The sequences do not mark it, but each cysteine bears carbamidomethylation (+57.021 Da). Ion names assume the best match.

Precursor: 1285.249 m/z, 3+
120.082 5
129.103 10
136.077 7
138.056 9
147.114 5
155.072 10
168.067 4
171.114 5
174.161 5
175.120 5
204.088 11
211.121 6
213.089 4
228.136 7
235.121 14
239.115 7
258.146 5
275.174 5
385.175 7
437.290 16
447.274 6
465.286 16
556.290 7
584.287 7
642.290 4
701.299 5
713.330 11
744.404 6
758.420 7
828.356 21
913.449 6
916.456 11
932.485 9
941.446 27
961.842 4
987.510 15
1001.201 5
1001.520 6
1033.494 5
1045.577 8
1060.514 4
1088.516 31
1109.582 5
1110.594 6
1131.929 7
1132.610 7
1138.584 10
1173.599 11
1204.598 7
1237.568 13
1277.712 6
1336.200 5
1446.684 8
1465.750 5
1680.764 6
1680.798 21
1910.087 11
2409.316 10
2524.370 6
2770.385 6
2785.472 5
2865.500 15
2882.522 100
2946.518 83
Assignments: y1 +K 147.114 | y2 +Q 275.174 | y6 744.404 | y8 +GD 916.456 | y12 1446.684 | y14 +PH 1680.798 | b2 +AV 171.114 | b5 +EFH 584.287 | b6 +E 713.330 | b7 +D 828.356 | b8 +L 941.446 | b9 +F 1088.516 | y1-H2O 129.103 | y2-NH3 258.146 | a5 556.290 | a8 913.449 | a9 1060.514 | int PDTA 385.175 | imm F 120.082
First choice: AVEFHEDLFPDTAGCVPATDPHSWWAGDNQQVQK as its M+1 isotope (probable)
PTMs: only the fixed ones; Theoretical neutral mass: 3851.7274 Da; Protein match: Coronin-7 (CORO7, P57737); Protein's organism: Homo sapiens; Residues whose order the peaks leave open: A1-V2, E3-H5, P10-D20, P21-H22, S23-A26, G27-D28, N29-V32

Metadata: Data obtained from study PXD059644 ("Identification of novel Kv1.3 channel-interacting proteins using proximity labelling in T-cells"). Organism of origin: Homo sapiens. Conditions of this sample: strain: Jurkat clone E6-1; material: cells; medium: RPMI-1640 with 10% FBS. Proteins were proteolysed with trypsin. Acquisition was done on Q Exactive. These are deconvoluted peaks, so an ion of higher charge, the precursor included, can appear at its 1+ m/z.